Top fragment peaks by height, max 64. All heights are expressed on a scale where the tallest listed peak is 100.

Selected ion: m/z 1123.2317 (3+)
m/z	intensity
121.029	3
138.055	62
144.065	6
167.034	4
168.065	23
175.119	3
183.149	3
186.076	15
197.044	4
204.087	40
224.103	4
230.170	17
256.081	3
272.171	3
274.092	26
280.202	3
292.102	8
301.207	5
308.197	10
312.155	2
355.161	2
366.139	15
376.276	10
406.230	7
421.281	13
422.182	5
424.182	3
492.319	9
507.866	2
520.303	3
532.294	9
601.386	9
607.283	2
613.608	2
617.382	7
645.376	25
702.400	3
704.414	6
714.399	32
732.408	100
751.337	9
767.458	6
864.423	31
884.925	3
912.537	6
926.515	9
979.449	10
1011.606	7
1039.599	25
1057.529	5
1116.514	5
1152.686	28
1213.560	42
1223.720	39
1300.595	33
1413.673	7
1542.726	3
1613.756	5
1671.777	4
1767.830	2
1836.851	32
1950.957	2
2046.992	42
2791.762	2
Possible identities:
- (tmt)-ASGSLSPPILAPLS(ph)PGAEISPHDLSLESC(cam)R (0.99)
Modified residues: a TMT 6/10/11-plex tag on the N-terminus, phosphorylation on S14 and carbamidomethylation on C29
Molecular formula: C140[13C]4H237N37[15N]O50PS
Explained intensity: 66%
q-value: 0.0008
From protein: SH2B adapter protein 1 (SH2B1, Q9NRF2)
Position in protein: 83-112
Organism: Homo sapiens
Observed mass: 3366.673 Da
Fragment ions: y1 (175.119) | y3 (422.182) | y6 (751.337) | y7 (864.423) | y8 (979.449) | y9 (1116.514) | y10 (1213.560) | y10++ (607.283) | y11 (1300.595) | y12 (1413.673) | y13 (1542.726) | y14 (1613.756) | y16 (1767.830) | b1 (301.207) | b4 (532.294) | b5 (645.376) | b6 (732.408) | b8 (926.515) | b9 (1039.599) | b10 (1152.686) | b11 (1223.720) | y17-H3PO4 (1836.851) | y19-H3PO4 (2046.992) | b6-H2O (714.399) | a5 (617.382) | a6 (704.414) | a9 (1011.606) | int PPI (308.197) | int PGAE (355.161) | int PPIL (421.281) | int PPILA (492.319) | whole tag (230.170)

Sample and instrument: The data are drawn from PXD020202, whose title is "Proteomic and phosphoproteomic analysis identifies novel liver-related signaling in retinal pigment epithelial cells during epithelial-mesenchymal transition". Organism of origin: Homo sapiens. Urea lysis, reduction/alkylation, trypsin digestion, TMT 10-plex labelling, high-pH reversed-phase fractionation (24 global, 12 Fe3+-IMAC phospho fractions), nano C18 LC on Q Exactive, data-dependent HCD top 12. The sample: strain: hiPSC-derived retinal pigment epithelium (from IMR-90 fibroblast iPSCs); material: cells. Peptides were produced with trypsin as the protease. The experiment used Q Exactive as its mass spectrometer. The peak lists were processed by MaxQuant, which moves fragments of known charge to their 1+ m/z.